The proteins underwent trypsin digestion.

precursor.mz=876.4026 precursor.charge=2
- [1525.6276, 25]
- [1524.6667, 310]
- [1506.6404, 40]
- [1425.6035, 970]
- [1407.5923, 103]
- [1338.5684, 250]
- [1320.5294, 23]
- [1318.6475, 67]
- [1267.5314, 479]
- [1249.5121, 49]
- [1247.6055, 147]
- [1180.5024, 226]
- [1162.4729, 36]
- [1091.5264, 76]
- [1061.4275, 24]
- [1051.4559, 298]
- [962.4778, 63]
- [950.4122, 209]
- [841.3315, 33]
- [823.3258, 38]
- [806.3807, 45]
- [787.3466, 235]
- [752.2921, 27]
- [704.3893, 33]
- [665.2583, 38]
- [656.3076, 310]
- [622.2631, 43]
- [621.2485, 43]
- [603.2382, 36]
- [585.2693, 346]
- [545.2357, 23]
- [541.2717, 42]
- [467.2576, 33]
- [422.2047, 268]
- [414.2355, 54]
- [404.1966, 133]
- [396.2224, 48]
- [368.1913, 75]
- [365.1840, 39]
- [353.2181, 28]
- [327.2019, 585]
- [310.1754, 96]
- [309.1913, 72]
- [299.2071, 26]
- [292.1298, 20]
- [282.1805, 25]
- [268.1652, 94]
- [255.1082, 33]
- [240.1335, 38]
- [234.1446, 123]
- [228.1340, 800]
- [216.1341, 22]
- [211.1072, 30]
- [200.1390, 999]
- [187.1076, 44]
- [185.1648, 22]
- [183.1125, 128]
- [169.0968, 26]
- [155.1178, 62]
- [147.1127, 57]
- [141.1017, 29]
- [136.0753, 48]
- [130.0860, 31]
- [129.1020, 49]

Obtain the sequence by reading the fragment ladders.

Precursor record: m/z 876.4026 | charge 2+ | neutral mass 1750.791 Da.

Here is the y series, read from the C-terminus and starting from water plus a proton (19.018):
y1 147.1127: +128.0949 = K
y2 234.1446: +87.0319 = S
y3 365.1840: +131.0394 = M
y4 422.2047: +57.0207 = G
y5 585.2693: +163.0646 = Y
y6 656.3076: +71.0383 = A
y7 787.3466: +131.0390 = M
y8 950.4122: +163.0656 = Y
y9 1051.4559: +101.0437 = T
y10 1180.5024: +129.0465 = E
y11 1267.5314: +87.0290 = S
y12 1338.5684: +71.0370 = A
y13 1425.6035: +87.0351 = S
y14 1524.6667: +99.0632 = V
From the last y ion up to MH+: 227.13 = a gap that may be A + R, or L/I + N, or Q + V (this step gives no order)

b ladder, starting at 1.007 for a proton, read from the N-terminus:
b2 228.1340: +227.1267 = a gap that may be A + R, or L/I + N, or Q + V (this step gives no order)
b3 327.2019: +99.0679 = V
b4 414.2355: +87.0336 = S

Together the steps give {227.1267}VSASETYMAYGMSK, with each open stretch written as its mass.

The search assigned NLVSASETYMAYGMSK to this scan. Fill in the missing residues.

The gap of 227.1267 is NL, calculated 227.127.
The whole peptide comes to 1750.791 Da, against 1750.791 measured.

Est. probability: 99%
What each peak is: 147.1127 -> y1; 234.1446 -> y2; 365.1840 -> y3; 422.2047 -> y4; 585.2693 -> y5; 656.3076 -> y6; 787.3466 -> y7; 950.4122 -> y8; 1051.4559 -> y9; 1180.5024 -> y10; 1267.5314 -> y11; 1338.5684 -> y12; 1425.6035 -> y13; 1524.6667 -> y14; 228.1340 -> b2; 327.2019 -> b3; 414.2355 -> b4; 129.1020 -> y1-H2O; 130.0860 -> y1-NH3; 216.1341 -> y2-H2O; 404.1966 -> y4-H2O; 1249.5121 -> y11-H2O; 1407.5923 -> y13-H2O; 211.1072 -> b2-NH3; 309.1913 -> b3-H2O; 310.1754 -> b3-NH3; 396.2224 -> b4-H2O; 467.2576 -> b5-H2O; 200.1390 -> a2; 299.2071 -> a3; 169.0968 -> VS-H2O internal; 187.1076 -> VS internal; 292.1298 -> AYG internal; 136.0753 -> imm Y
Probably mixed in: VGNYAGVEGVALSMPC(cam)K, 2+, precursor 876.43. Ions: 962.4778 -> y9; 1091.5264 -> y10; 1247.6055 -> y12; 1318.6475 -> y13